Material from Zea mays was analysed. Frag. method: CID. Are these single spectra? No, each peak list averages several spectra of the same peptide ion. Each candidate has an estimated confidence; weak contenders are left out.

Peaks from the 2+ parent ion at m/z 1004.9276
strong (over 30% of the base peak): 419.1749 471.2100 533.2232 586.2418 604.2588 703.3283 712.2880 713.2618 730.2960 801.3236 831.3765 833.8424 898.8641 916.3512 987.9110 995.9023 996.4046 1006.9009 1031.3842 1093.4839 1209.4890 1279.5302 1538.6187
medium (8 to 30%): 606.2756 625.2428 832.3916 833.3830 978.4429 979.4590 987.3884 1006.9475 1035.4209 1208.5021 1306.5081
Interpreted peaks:
419.17 y3
533.22 y4
604.26 y5
703.33 y6
831.38 y7
978.44 y8
1093.48 y9
1208.50 y10
1279.53 y11
712.29 y13²⁺
1538.62 y14
833.84 y15²⁺
471.21 b4
586.24 b5
730.30 b7
801.32 b8
916.35 b9
1031.38 b10
1306.51 b12
625.24 b6-H2O
713.26 b7-NH3
995.90 p-H2O²⁺
996.40 p-NH3²⁺
832.39 y7+i
833.38 y7+2i
979.46 y8+i
Interpretation: VNEQDGSADDFQVANDER
Conf.: confident
Other contenders: nothing close
Mods: none
Elemental formula: C80H121N25O36
Monoisotopic mass: 2007.8406 Da
Explained intensity: 82%
Bonds covered: 12 of 17
Residues the ladder does not order: V1-E3, G6-S7, D16-R18